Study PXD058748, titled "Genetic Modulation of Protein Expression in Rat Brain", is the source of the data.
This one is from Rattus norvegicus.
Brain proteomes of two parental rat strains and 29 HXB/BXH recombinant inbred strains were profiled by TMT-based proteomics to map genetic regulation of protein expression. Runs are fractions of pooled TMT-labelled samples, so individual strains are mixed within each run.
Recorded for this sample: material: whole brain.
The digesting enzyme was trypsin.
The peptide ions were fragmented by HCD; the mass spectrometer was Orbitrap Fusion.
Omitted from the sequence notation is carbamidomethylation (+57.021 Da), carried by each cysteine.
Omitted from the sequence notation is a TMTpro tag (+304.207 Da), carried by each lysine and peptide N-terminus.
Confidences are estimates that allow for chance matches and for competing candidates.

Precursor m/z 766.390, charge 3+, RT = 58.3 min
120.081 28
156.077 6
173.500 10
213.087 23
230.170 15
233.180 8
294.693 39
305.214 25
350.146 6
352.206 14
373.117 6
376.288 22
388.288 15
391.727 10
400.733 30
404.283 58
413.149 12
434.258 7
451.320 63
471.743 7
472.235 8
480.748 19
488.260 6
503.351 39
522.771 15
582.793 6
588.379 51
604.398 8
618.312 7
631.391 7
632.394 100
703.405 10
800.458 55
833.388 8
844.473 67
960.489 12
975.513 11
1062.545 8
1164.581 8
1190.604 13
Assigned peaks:
- 451.320: y1
- 588.379: y2
- 294.693: y2^2
- 703.405: y3
- 352.206: y3^2
- 800.458: y4
- 400.733: y4^2
- 960.489: y5
- 480.748: y5^2
- 1164.581: y7
- 582.793: y7^2
- 618.312: y8^2
- 833.388: y12^2
- 404.283: b1
- 503.351: b2
- 632.394: b3
- 844.473: b5
- 975.513: b6
- 1062.545: b7
- 1190.604: b9
- 391.727: y4-H2O^2
- 471.743: y5-H2O^2
- 472.235: y5-NH3^2
- 376.288: a1
- 604.398: a3
- 213.087: PD internal
- 350.146: PDH internal
- 373.117: CPD internal
- 120.081: immonium F
- 305.214: whole tag
Best hit: VVEPDMSAGFCPDHK [0.99]
Elemental formula: C88[13C]14H159N21[15N]4O30S2; Calculated mass: 2296.1477 Da; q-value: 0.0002; Source protein: Ryanodine receptor 2 (Ryr2, B0LPN4); Precursor neutral mass: 2296.148 Da; Order not fixed by the main ion series: P4-D5